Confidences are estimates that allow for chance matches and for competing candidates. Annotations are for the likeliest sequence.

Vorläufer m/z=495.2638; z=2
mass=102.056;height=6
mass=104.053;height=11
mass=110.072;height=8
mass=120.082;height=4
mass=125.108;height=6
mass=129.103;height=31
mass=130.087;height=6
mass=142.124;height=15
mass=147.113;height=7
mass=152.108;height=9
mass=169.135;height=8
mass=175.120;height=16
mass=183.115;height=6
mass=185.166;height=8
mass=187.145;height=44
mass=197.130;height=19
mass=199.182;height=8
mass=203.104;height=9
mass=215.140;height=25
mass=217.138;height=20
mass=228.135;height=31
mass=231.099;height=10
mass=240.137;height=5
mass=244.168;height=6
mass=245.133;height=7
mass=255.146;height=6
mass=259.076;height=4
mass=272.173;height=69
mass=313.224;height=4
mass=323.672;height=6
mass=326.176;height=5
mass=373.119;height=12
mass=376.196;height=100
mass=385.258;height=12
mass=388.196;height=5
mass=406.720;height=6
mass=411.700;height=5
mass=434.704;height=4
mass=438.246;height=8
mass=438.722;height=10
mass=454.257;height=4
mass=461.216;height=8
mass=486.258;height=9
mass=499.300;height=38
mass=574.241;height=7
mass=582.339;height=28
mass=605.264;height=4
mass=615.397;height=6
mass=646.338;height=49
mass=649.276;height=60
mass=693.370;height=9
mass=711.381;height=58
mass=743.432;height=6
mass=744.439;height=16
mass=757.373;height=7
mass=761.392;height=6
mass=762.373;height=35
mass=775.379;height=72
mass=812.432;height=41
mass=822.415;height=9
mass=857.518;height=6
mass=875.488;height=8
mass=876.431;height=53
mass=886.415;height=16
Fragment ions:
102.06 immonium E
104.05 immonium M
175.12 y1+
187.15 a2+
197.13 b2-H2O+
203.10 int. TE-CO
215.14 b2+
228.14 int. NL
231.10 int. TE
255.15 y2-NH3+
272.17 y2+
323.67 y5++
326.18 b3-H2O+
385.26 y3+
388.20 y6++
406.72 y7-CH4SO++
438.72 y7++
486.26 prec-H2O++
499.30 y4+
582.34 y5-CH4SO+
605.26 b5+
646.34 y5+
711.38 y6-CH4SO+
757.37 y6-H2O+
775.38 y6+
812.43 y7-CH4SO+
876.43 y7+
Candidate peptides:
- LTEM[Oxidation]NLPR (0.99)
Molecular formula: C41H72N12O14S; Theoretical neutral mass: 988.5012 Da; Precursor mass error: +12.0 ppm; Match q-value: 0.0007; Taxon: Acididesulfobacillus acetoxydans

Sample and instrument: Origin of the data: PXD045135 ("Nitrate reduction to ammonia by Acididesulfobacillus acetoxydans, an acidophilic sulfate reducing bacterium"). Sample organism: Acididesulfobacillus acetoxydans. Experimental condition: strain: DSM 29876; material: cells; medium: anoxic basal medium with glycerol and yeast extract; time: mid-exponential phase; treatment: nitrate as electron acceptor (20 mM nitrate). The proteins had been digested by trypsin. Which instrument and fragmentation? Orbitrap Exploris 480 and HCD.